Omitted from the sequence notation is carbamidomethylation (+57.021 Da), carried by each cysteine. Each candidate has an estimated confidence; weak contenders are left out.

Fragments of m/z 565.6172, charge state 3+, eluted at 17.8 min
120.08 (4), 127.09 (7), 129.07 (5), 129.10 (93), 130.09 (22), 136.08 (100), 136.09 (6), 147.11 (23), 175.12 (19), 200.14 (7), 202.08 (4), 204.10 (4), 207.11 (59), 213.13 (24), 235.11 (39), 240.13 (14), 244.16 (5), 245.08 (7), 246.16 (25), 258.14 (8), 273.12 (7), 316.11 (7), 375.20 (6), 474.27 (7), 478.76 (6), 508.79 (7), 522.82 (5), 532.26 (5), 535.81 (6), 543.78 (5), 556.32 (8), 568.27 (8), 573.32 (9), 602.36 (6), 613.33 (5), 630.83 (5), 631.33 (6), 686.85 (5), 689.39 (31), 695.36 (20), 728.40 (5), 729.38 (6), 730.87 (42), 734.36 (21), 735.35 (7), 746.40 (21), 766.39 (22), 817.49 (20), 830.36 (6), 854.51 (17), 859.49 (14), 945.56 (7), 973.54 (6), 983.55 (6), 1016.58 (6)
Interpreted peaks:
136.08 immonium Y
175.12 y_1
207.11 a_2
235.11 b_2
245.08 int ED
246.16 y_2
316.11 int AED
375.20 y_3
474.27 y_4
508.79 y_9^2
573.32 y_10^2
602.36 y_5
630.83 y_11^2
631.33 y_11^2 iso1
686.85 y_12-17^2
689.39 y_6
695.36 y_12^2
730.87 y_13^2
766.39 y_14^2
817.49 y_7
945.56 y_8
1016.58 y_9
Ranked matches:
1. YAAEDEAQKSKVEAR - very strong
Calculated monoisotopic mass: 1693.8271 Da; Precursor mass error: +1.6 ppm; Explained intensity: 54%; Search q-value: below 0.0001; Measured neutral mass: 1693.830 Da; Order taken from the database: none

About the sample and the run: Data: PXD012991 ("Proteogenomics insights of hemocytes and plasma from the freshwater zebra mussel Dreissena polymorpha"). The material is from Dreissena polymorpha. Enzymatic digestion was performed using trypsin. MS used: Q Exactive.